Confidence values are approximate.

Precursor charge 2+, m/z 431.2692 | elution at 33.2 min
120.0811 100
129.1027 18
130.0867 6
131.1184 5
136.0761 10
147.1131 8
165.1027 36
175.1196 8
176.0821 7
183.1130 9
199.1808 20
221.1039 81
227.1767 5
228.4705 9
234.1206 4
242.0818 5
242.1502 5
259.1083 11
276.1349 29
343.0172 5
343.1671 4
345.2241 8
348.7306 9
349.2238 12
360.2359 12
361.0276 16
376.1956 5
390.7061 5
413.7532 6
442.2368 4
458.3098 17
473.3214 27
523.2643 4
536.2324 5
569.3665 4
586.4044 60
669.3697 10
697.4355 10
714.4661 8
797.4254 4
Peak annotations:
| m/z | ion |
|---|---|
| 147.1131 | y1+ +K |
| 360.2359 | y3+ +GR |
| 473.3214 | y4+ +L |
| 586.4044 | y5+ +I |
| 714.4661 | y6+ +Q |
| 276.1349 | b2+ +FQ |
| 129.1027 | y1-H2O+ |
| 130.0867 | y1-NH3+ |
| 697.4355 | y6-NH3+ |
| 349.2238 | y6-NH3++ |
| 259.1083 | b2-NH3+ |
| 199.1808 | IL-CO internal |
| 227.1767 | IL internal |
| 242.1502 | QI internal |
| 120.0811 | imm F |
Proposed peptide: FQILGRK
ID confidence: very high
Elemental formula: C40H68N12O9; Calculated monoisotopic mass: 860.5232 Da; Intensity explained: 54%; Cleavages seen: 5 of 6; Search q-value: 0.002; From protein: Nucleolar protein 14 (NOP14, P78316); Position in protein: 41-47; Measured neutral mass: 860.524 Da; Residues the ladder does not order: G5-R6

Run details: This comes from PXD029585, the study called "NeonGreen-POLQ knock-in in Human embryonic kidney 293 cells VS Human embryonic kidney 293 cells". This sample is of Homo sapiens origin. Experimental condition: strain: HEK-293T; material: nuclear extract; extract: mNeonGreen-Trap immunoprecipitation. The enzyme used for digestion was trypsin. Fragmentation by HCD; spectra measured on Orbitrap Exploris 480.